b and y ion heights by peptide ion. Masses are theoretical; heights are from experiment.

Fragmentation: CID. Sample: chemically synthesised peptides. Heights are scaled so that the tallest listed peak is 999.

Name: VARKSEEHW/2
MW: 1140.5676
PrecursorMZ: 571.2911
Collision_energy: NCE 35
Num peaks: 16
205.0972 9 y1+
327.2139 14 b3+
342.1561 66 y2+
400.7167 8 b7++
455.3089 144 b4+
469.2462 999 b8++
471.1987 27 y3+
486.2383 13 y7++
521.7569 21 y8++
542.3409 14 b5+
600.2413 3 y4+
671.3835 105 b6+
687.2733 12 y5+
800.4261 129 b7+
815.3682 11 y6+
937.4850 54 b8+

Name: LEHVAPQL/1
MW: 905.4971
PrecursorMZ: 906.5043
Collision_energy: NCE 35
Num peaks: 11
260.1605 2 y2+
357.2133 64 y3+
380.1928 117 b3+
428.2504 91 y4+
479.2613 187 b4+
527.3188 11 y5+
550.2984 999 b5+
647.3511 27 b6+
664.3777 134 y6+
775.4097 133 b7+
793.4203 12 y7+

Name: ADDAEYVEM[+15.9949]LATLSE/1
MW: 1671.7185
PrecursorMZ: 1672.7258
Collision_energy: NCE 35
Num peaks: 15
665.2413 11 b6+
764.3098 23 b7+
780.3808 11 y7+
893.3523 27 b8+
909.4234 35 y8+
1008.4918 25 y9+
1040.3877 60 b9+
1153.4718 258 b10+
1171.5552 4 y10+
1224.5089 348 b11+
1300.5977 3 y11+
1325.5565 229 b12+
1371.6348 3 y12+
1438.6406 999 b13+
1525.6726 252 b14+

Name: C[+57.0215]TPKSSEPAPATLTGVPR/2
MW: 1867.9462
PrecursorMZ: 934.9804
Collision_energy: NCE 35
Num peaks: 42
262.0856 1 b2+
272.1717 20 y2+
359.1384 1 b3+
371.2401 7 y3+
428.2616 27 y4+
456.2691 7 y9++
487.2333 11 b4+
528.2449 4 b10++
529.3093 198 y5+
540.3140 2 y11++
574.2654 11 b5+
614.2874 6 b12++
642.3933 109 y6+
648.3513 12 y13++
661.2974 38 b6+
670.8294 4 b13++
721.3532 1 b14++
743.4410 31 y7+
749.8640 8 b15++
755.9149 12 y15++
790.3400 187 b7+
799.3981 6 b16++
804.4412 931 y16++
814.4781 10 y8+
847.9246 4 b17++
854.9650 38 y17++
887.3928 7 b8+
911.5309 188 y9+
958.4299 43 b9+
982.5680 25 y10+
1079.6207 999 y11+
1126.5198 16 b11+
1208.6633 123 y12+
1227.5674 15 b12+
1295.6954 209 y13+
1340.6515 24 b13+
1382.7274 359 y14+
1441.6991 19 b14+
1498.7206 1 b15+
1510.8224 25 y15+
1597.7891 53 b16+
1607.8751 40 y16+

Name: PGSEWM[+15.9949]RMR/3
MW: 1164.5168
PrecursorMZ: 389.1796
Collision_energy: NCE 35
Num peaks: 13
155.0815 42 b2+
175.1190 17 y1+
242.1135 18 b3+
305.1516 9 y4++
371.1561 138 b4+
398.1913 137 y5++
430.6896 10 b7++
462.7126 35 y6++
496.2099 15 b8++
506.2286 432 y7++
534.7393 999 y8++
557.2354 13 b5+
860.3719 2 b7+

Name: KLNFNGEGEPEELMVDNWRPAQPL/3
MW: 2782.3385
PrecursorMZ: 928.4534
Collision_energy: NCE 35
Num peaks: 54
309.1739 1 b5++
341.2057 6 y6++
356.2292 7 b3+
357.2133 26 y3+
428.2504 13 y4+
434.2454 7 y7++
491.2669 9 y8++
495.2380 2 b9++
503.2976 9 b4+
525.3031 155 y5+
598.3146 11 y10++
608.2856 7 b11++
617.3406 1 b5+
663.8348 8 y11++
672.8069 31 b12++
674.3621 12 b6+
681.4042 141 y6+
720.3768 17 y12++
729.3490 28 b13++
784.8981 20 y13++
794.8692 61 b14++
803.4046 26 b7+
844.4034 74 b15++
849.4194 27 y14++
860.4261 13 b8+
867.4835 37 y7+
897.9458 31 y15++
901.9169 49 b16++
958.9384 17 b17++
962.4671 5 y16++
981.5265 18 y8+
989.4687 21 b9+
1051.9780 135 b18++
1055.4991 11 y18++
1086.5215 42 b10+
1096.5535 43 y9+
1130.0286 871 b19++
1178.5549 7 b20++
1195.6218 23 y10+
1214.0735 56 b21++
1214.5656 52 y21++
1215.5641 18 b11+
1271.5870 30 y22++
1278.1028 999 b22++
1326.6292 15 b23++
1326.6624 15 y11+
1344.6067 15 b12+
1439.7463 7 y12+
1457.6907 10 b13+
1568.7889 2 y13+
1588.7312 5 b14+
1687.7996 1 b15+
1802.8265 5 b16+
1916.8695 1 b17+

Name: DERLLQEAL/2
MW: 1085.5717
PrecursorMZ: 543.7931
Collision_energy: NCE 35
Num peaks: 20
203.1390 35 y2+
245.0768 8 b2+
314.1767 25 b5++
332.1816 38 y3+
378.2060 8 b6++
401.1779 23 b3+
421.7584 12 y7++
442.7273 143 b7++
460.2402 86 y4+
478.2458 999 b8++
486.2797 2 y8++
514.2620 23 b4+
573.3243 14 y5+
627.3461 123 b5+
686.4083 16 y6+
755.4046 120 b6+
842.5094 16 y7+
884.4472 95 b7+
955.4843 100 b8+
971.5520 1 y8+

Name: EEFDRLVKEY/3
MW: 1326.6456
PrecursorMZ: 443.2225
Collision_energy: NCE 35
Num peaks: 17
182.0812 90 y1+
259.0925 11 b2+
269.6472 87 y4++
311.1237 33 y2+
326.1892 79 y5++
339.1481 2 b5++
395.6901 26 b6++
404.2398 461 y6++
439.2187 21 y3+
461.7533 710 y7++
509.2718 1 b8++
521.1878 9 b4+
535.2875 999 y8++
538.2871 686 y4+
599.8088 6 y9++
651.3712 66 y5+
790.3730 2 b6+

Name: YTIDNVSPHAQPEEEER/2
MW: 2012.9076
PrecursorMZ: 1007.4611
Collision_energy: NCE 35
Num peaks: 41
304.1616 41 y2+
378.2024 4 b3+
433.2041 47 y3+
493.2293 22 b4+
494.2225 10 y8++
514.2458 2 b9++
562.2467 125 y4+
562.7520 125 y9++
607.2722 20 b5+
611.2784 48 y10++
654.7944 22 y11++
662.3200 23 b12++
691.2893 25 y5+
704.3286 17 y12++
706.3406 48 b6+
726.8413 2 b13++
761.3500 172 y13++
788.3421 887 y6+
791.3626 3 b14++
793.3727 44 b7+
818.8635 54 y14++
875.4056 102 y15++
890.4254 10 b8+
916.4007 236 y7+
920.4052 3 b16++
987.4378 281 y8+
1027.4844 74 b9+
1098.5215 209 b10+
1124.4967 118 y9+
1221.5494 999 y10+
1226.5801 492 b11+
1308.5815 678 y11+
1323.6328 9 b12+
1407.6499 71 y12+
1452.6754 40 b13+
1521.6929 35 y13+
1581.7180 29 b14+
1636.7197 17 y14+
1710.7606 38 b15+
1749.8038 4 y15+
1839.8032 28 b16+

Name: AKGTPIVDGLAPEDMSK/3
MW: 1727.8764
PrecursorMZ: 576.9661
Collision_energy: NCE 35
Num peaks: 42
183.0963 4 y3++
200.1394 5 b2+
228.1343 2 b5++
234.1448 10 y2+
257.1608 3 b3+
305.1311 3 y5++
334.2105 5 b7++
353.6574 295 y6++
358.2085 23 b4+
365.1853 4 y3+
389.1760 112 y7++
391.7240 23 b8++
420.2347 33 b9++
445.7180 25 y8++
455.2613 14 b5+
474.2288 30 y9++
476.7767 163 b10++
480.2122 14 y4+
512.2953 999 b11++
531.7422 46 y10++
568.3453 90 b6+
581.2764 1 y11++
609.2549 15 y5+
625.3430 10 b13++
637.8185 7 y12++
667.4138 32 b7+
682.8564 25 b14++
686.3448 42 y13++
706.3076 827 y6+
736.8687 23 y14++
748.3767 20 b15++
765.3795 257 y15++
777.3447 229 y7+
782.4407 30 b8+
791.8927 39 b16++
839.4622 23 b9+
890.4288 16 y8+
947.4503 12 y9+
952.5462 71 b10+
1023.5833 73 b11+
1062.4772 18 y10+
1495.7461 1 b15+

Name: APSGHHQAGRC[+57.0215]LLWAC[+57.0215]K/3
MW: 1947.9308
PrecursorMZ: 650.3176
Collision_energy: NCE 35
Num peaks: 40
256.1292 37 b3+
294.1379 77 b6++
307.1435 106 y2+
313.1506 70 b4+
339.1756 45 y5++
358.1672 28 b7++
378.1806 142 y3+
393.6857 40 b8++
395.7177 80 y6++
422.1964 116 b9++
450.2096 151 b5+
500.2470 119 b10++
553.7835 187 y8++
564.2599 216 y4+
580.2623 96 b11++
582.2943 358 y9++
587.2685 446 b6+
617.8128 999 y10++
636.8044 417 b12++
677.3439 96 y5+
681.8421 328 y11++
693.3464 321 b13++
715.3270 139 b7+
750.3716 771 y12++
786.3641 419 b8+
786.3860 419 b14++
790.4280 152 y6+
818.9010 177 y13++
821.9046 525 b15++
843.3856 111 b9+
890.9277 768 y15++
901.9199 213 b16++
950.4587 92 y7+
999.4868 31 b10+
1106.5598 20 y8+
1163.5812 8 y9+
1234.6183 9 y10+
1272.6014 5 b12+
1362.6769 20 y11+
1571.7648 4 b14+